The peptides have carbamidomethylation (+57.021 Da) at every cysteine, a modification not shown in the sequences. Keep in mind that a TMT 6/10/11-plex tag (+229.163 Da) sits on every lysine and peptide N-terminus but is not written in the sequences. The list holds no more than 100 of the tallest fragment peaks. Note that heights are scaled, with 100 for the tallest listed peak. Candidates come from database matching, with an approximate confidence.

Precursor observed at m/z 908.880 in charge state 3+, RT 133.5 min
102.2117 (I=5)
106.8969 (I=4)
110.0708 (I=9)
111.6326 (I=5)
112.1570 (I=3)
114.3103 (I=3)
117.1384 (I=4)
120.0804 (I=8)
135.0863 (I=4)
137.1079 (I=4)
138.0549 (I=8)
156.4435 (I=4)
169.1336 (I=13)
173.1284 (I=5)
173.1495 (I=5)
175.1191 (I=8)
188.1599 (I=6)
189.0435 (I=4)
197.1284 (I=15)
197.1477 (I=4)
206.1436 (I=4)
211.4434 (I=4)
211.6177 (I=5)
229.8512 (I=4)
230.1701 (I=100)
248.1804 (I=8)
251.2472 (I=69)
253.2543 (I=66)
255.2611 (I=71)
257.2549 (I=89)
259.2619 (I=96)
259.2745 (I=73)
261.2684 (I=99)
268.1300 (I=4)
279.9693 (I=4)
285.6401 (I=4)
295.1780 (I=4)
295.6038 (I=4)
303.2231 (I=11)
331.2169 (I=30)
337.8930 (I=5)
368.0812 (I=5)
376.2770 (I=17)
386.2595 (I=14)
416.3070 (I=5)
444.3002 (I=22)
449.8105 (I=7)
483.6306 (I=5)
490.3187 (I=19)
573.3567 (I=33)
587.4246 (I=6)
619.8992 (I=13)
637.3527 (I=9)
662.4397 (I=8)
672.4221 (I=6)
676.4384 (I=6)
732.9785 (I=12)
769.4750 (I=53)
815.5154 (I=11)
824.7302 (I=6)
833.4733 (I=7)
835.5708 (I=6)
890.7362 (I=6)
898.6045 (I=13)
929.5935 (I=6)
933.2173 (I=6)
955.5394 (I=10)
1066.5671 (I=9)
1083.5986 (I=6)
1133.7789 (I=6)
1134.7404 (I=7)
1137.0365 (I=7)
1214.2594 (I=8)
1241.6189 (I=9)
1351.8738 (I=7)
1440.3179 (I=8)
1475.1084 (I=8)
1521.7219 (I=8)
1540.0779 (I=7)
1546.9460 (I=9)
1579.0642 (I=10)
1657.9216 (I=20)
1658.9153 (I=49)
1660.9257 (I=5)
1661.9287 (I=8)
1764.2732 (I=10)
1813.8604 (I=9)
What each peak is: 230.1701 = tag ion | 769.4750 = y5-CH4SO+ | 573.3567 = y3-CH4SO+ | 331.2169 = b1+ | 444.3002 = b2+ | 490.3187 = y2+ | 376.2770 = y1+ | 619.8992 = b8++ | 898.6045 = b4+ | 732.9785 = b10++ | 303.2231 = a1+ | 955.5394 = y7-CH4SO+ | 637.3527 = y3+ | 1351.8738 = b9+ | 833.4733 = y5+ | 449.8105 = b4++ | 676.4384 = b9++ | 1083.5986 = y8-CH4SO+ | 672.4221 = y4-CH4SO+ | 416.3070 = a2+
Sequence: TLPKPVSGILLQGEPVM[Oxidation]NK [0.90]
Modified residues: oxidation on M17 | Molecular formula: C115[13C]12H217N26[15N]3O33S | Calculated monoisotopic mass: 2723.6228 Da | Explained intensity: 28% | Cleavages seen: 10 of 18 | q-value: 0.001 | Protein: Saposin (MGAL_10B011361, A0A8B6D0W8) | Protein positions: 670-688 | Order not shown by the fragments: P3-K4, P5-G8, L11-E14, P15-V16

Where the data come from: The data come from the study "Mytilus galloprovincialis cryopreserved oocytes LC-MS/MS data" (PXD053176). Sample organism: Mytilus galloprovincialis. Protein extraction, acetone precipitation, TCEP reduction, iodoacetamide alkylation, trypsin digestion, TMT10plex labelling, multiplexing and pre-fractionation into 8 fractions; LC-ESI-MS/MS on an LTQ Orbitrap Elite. Sample details: material: oocytes; multiplexed conditions: seawater control, DMSO 1.5 M, ethylene glycol 1.5 M, each cryoprotectant with flash freezing or monitored slow freezing; fraction: 8. Protease for the digest: trypsin. The instrument in this experiment was LTQ Orbitrap Elite.